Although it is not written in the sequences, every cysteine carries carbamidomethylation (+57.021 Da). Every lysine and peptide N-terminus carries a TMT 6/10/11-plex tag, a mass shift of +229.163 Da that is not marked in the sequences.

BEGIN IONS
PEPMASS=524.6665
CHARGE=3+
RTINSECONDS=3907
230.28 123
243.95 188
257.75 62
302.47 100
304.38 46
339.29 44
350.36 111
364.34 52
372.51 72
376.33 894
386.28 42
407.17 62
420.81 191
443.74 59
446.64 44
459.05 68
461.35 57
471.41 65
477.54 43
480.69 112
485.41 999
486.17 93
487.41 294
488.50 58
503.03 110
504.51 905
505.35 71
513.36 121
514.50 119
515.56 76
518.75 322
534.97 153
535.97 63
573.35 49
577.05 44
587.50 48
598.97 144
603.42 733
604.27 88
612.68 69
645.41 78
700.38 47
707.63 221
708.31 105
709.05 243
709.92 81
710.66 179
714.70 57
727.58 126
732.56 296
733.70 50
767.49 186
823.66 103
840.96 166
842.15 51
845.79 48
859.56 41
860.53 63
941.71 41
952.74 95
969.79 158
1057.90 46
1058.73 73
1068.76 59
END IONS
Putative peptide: REVLLEVQK [confident]
Mods: only the fixed ones
Elemental formula: C65[13C]8H128N16[15N]2O19
Calculated monoisotopic mass: 1570.9812 Da
Intensity explained: 60%
Backbone bonds with an ion: 7 of 8
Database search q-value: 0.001
Organism: Mus musculus
Observed mass: 1570.978 Da
Specificity: one end was not made by the enzyme
Matched peaks: b6(2+) = 485.41, y2 = 504.51, y1 = 376.33, y3 = 603.42, prec-18(3+) = 518.75, y4 = 732.56, a2 or y2-17 = 487.41, b5(2+) = 420.81, b6 = 969.79, b7(2+) = 534.97, b8(2+) = 598.97, b4 = 727.58, y3(2+) = 302.47, y3 M+1 = 604.27, y2 M+1 = 505.35, b7 = 1068.76, b4(2+) = 364.34, y4 M+1 = 733.70, y5 = 845.79, y7 = 1057.90, b1 = 386.28

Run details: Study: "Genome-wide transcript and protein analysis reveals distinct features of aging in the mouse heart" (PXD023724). Species: Mus musculus. Cross-sectional aging study of hearts from genetically diverse Diversity Outbred mice at 6, 12 and 18 months of age, combining transcriptome and TMT proteome data to find age-related changes and genetic loci modulating them. Ten mice of mixed age and sex were labelled per TMT 10-plex batch, and each batch was fractionated. Whole hearts lysed in SDS buffer, reduced/alkylated, methanol/chloroform precipitated, Lys-C/trypsin digested, TMT 10-plex labelled, basic reversed-phase fractionated into 24 fractions, LC-MS/MS on Orbitrap Fusion. Sample details: strain: Diversity Outbred; material: heart; mixed in run: 10 mice of ages 6, 12 and 18 months, both sexes. For digestion, trypsin was used. The peptide ions were fragmented by CID; the mass spectrometer was Orbitrap Fusion. MS2 resolution: low (0.5 m/z tolerance).